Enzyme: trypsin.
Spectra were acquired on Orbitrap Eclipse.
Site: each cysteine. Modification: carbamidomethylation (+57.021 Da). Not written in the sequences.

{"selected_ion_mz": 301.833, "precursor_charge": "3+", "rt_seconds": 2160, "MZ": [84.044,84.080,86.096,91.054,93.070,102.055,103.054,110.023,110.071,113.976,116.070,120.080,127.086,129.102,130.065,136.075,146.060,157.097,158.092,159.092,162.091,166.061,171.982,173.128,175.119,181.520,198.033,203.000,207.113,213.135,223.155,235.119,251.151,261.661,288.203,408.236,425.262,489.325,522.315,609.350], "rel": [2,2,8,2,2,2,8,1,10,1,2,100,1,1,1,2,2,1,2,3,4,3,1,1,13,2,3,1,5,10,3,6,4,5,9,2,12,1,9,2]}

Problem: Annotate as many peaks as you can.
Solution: 175.12 is y1, 288.20 is y2, 425.26 is y3, 213.14 is y3++, 522.32 is y4, 261.66 is y4++, 609.35 is y5, 158.09 is y1-NH3, 408.24 is y3-NH3, 223.16 is internal HL-CO, 235.12 is internal PH, 251.15 is internal HL, 86.10 is L/I immonium, 110.07 is H immonium, 120.08 is F immonium

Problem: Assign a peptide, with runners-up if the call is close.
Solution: FFSPHLR (confidence 0.99)